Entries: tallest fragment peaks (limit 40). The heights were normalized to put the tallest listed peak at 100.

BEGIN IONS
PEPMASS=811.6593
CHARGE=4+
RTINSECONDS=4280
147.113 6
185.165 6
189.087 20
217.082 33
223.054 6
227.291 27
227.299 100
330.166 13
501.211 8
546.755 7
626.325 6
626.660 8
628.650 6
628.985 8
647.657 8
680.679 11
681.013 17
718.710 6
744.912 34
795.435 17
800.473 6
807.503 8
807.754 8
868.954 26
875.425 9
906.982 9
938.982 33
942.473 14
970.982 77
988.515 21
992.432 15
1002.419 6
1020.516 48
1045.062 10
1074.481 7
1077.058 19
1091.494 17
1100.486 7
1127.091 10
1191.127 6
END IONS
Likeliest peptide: SELSGNFEQVIVGM[Oxidation]M[Oxidation]TPTVLYDVQELRR - 0.90
Molecular formula: C140H227N37O47S2
Calculated mass: 3242.5952 Da
Matched intensity: 65%
Bonds covered: 11 of 27
Species: Homo sapiens
Precursor neutral mass: 3242.608 Da
Ion assignments: 189.087 [a2], 217.082 [b2], 330.166 [b3], 628.650 [y15³⁺], 628.985 [y15³⁺ M+1], 647.657 [y16³⁺], 680.679 [y17³⁺], 681.013 [y17³⁺ M+1], 744.912 [y12²⁺], 795.435 [y13²⁺], 800.473 [y6], 868.954 [y14²⁺], 938.982 [y16-CH4SO²⁺], 942.473 [y15²⁺], 970.982 [y16²⁺], 988.515 [y17-CH4SO²⁺], 992.432 [b9], 1020.516 [y17²⁺], 1045.062 [y18-CH4SO²⁺], 1074.481 [b10-NH3], 1077.058 [y18²⁺], 1091.494 [b10]

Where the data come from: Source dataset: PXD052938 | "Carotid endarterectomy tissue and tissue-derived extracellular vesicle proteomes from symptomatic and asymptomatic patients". This sample is of Homo sapiens origin. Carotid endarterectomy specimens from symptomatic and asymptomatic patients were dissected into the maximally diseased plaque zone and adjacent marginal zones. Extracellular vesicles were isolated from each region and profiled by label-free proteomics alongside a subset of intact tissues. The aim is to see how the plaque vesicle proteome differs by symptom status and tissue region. Digestion protease: trypsin. For these measurements the instrument was Orbitrap Exploris 480 and fragmentation was done by HCD.